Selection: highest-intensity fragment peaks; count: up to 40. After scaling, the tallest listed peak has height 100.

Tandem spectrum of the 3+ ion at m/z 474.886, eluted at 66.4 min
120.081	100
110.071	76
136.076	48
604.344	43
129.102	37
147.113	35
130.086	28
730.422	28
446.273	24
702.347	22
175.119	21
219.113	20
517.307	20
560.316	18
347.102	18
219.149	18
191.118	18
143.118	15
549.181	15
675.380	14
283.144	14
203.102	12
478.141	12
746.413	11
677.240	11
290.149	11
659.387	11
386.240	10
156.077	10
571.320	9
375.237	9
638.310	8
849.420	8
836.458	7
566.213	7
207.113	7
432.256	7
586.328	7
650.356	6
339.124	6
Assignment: C[Carbamidomethyl]GEMAQAASAAVTR
Confidence: 99%
PTMs: carbamidomethylation on C1
Backbone bonds with an ion: 10 of 13
Protein: Valine--tRNA ligase (Vars1, Q9Z1Q9)
Position in protein: 681-694
Species: Mus musculus
Precursor neutral mass: 1421.636 Da
Assigned peaks: 175.119 y1+, 375.237 y3+, 446.273 y4+, 517.307 y5+, 604.344 y6+, 675.380 y7+, 746.413 y8+, 347.102 b3+, 478.141 b4+, 549.181 b5+, 677.240 b6+, 586.328 y6-H2O+
Further peaks fit a co-eluting peptide: AFAVQSAVR [z=2] - 219.113 b2+, 290.149 b3+, 432.256 y4+, 560.316 y5+, 659.387 y6+, 730.422 y7+

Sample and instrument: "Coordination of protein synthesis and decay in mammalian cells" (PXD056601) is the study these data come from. Sample source (organism): Mus musculus. Cleavage enzyme: trypsin. Instrument: Orbitrap Exploris 480; fragmentation: HCD.